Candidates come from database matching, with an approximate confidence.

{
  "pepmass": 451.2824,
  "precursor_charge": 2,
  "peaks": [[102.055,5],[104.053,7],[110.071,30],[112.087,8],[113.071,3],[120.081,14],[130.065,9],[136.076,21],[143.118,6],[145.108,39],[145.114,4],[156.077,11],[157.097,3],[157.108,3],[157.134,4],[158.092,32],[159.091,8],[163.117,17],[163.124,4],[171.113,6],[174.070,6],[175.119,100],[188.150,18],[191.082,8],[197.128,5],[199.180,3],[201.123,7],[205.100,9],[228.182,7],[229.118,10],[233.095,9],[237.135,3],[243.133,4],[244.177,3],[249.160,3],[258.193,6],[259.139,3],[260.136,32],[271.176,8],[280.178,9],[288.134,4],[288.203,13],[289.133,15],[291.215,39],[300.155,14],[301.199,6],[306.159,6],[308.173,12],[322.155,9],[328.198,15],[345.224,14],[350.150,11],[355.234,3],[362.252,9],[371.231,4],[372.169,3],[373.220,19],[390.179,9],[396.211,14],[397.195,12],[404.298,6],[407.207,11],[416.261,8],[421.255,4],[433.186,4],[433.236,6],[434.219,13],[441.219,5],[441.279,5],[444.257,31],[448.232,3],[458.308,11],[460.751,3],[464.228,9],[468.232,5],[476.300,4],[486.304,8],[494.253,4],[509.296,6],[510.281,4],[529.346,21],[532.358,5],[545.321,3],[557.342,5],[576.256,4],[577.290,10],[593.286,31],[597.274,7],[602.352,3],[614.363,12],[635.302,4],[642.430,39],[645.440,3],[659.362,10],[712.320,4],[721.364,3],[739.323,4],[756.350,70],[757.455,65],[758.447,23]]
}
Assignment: (itraq4)-DLAIGLR, high
PTMs: an iTRAQ 4-plex tag on the N-terminus; Elemental formula: C37[13C]3H72N11[15N]O11; Calculated monoisotopic mass: 900.5515 Da; Mass error: -1.3 ppm; Cleavages seen: 6 of 6; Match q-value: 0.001; Protein match: WD repeat-containing protein 35 (Wdr35, Q8BND3); Residues: 768-774; Order not shown by the fragments: none
What each peak is: imm. R-NH3 = 112.087, whole tag = 145.108, y1-H2O = 157.108, y1-NH3 = 158.092, y1 = 175.119, b1 = 260.136, y2-NH3 = 271.176, y2 = 288.203, y3-NH3 = 328.198, y3 = 345.224, int. LAIG = 355.234, b2 = 373.220, a3 = 416.261, y4-NH3 = 441.279, b3 = 444.257, y4 = 458.308, y5 = 529.346, b4 = 557.342, b5 = 614.363, y6 = 642.430

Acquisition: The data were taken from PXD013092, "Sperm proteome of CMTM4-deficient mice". The sample derives from Mus musculus. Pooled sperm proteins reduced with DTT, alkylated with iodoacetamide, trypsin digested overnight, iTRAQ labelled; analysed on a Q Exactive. The sample: material: sperm; itraq mix: Cmtm4 knockout and wild type. Cleavage enzyme: trypsin. MS used: Q Exactive.